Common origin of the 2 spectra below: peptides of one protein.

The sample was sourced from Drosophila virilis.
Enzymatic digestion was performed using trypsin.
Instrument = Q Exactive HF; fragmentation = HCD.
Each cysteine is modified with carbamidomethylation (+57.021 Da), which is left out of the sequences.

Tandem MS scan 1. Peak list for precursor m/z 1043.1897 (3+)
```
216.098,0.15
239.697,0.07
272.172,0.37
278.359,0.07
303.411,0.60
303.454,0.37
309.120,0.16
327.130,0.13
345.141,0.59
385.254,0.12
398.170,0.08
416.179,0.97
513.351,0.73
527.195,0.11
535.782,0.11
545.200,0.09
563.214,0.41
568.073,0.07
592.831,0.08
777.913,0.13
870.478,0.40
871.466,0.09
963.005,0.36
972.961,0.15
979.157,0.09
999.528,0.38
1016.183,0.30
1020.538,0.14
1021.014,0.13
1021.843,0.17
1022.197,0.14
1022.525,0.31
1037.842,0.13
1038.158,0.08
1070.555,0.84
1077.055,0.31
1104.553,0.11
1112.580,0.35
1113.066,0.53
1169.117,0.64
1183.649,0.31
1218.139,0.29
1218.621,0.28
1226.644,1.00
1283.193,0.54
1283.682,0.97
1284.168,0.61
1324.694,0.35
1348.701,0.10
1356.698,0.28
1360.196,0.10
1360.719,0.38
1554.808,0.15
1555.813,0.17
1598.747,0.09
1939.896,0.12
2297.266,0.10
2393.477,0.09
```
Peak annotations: y2 272.17, y3 385.25, y4 513.35, y7 870.48, y8 999.53, y9 1070.56, y9^2 535.78, y10 1183.65, y13 1554.81, y13^2 777.91, y16^2 963.01, y18^2 1077.06, y19^2 1112.58, y20^2 1169.12, y21^2 1226.64, y22^2 1283.19, y23^2 1356.70, b3 345.14, b4 416.18, b5 563.21, b17^2 972.96, y21-NH3^2 1218.14, y23-CH4SO^2 1324.69, b3-H2O 327.13, b4-H2O 398.17, b5-H2O 545.20, internal TN 216.10, y13 iso1 1555.81
Peptide call: (ac)-STNAM(ox)IDLALDRVDWNALAENQDKLPR, confident

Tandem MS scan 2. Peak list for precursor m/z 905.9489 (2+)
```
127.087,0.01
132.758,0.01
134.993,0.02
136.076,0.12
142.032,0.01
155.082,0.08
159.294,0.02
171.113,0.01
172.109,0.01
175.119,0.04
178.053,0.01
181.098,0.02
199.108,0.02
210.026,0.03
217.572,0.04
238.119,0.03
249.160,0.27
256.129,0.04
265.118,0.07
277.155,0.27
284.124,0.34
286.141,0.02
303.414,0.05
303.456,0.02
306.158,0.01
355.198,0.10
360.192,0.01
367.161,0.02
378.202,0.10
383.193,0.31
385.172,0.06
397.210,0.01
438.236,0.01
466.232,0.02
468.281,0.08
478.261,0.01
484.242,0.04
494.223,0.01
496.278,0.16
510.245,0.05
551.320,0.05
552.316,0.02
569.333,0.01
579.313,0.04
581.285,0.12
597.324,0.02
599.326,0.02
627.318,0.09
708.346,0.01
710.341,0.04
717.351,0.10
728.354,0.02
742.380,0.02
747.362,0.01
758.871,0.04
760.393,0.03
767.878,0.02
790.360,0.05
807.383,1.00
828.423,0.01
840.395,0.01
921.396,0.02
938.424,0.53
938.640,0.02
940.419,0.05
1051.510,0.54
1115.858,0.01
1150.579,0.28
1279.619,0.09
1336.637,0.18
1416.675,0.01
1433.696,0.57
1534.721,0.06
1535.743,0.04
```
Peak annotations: y1 175.12, y2 306.16, y4 510.25, y5 581.29, y6 710.34, y7 807.38, y8 938.42, y9 1051.51, y10 1150.58, y11 1279.62, y12 1336.64, y13 1433.70, y13^2 717.35, y14 1534.72, y14^2 767.88, b2 277.16, b3 378.20, b7 760.39, y7-NH3 790.36, y8-NH3 921.40, y13-NH3 1416.68, y13-H2O^2 708.35, y14-H2O^2 758.87, y15-H2O^2 840.40, b3-H2O 360.19, b7-H2O 742.38, a2 249.16, internal PG-CO 127.09, internal PG 155.08, internal TP-CO 171.11, internal TP-H2O 181.10, internal TP 199.11, internal TPG-H2O 238.12, internal TPG 256.13, internal YT 265.12, internal PGE 284.12, internal GEV 286.14, internal PGEV 383.19, internal TPGE 385.17, internal PGEVL 496.28, internal PGEVLM 627.32, imm. Y 136.08
Peptide call: IYTPGEVLMPEAGFMR, confident

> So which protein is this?
Exosome complex component RRP4 (Dvir\GJ20003, B4LLW4).

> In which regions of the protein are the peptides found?
STNAMIDLALDRVDWNALAENQDKLPR (2-28), IYTPGEVLMPEAGFMR (29-44).

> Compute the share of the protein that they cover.
Out of 300 residues, 43; that is 14%.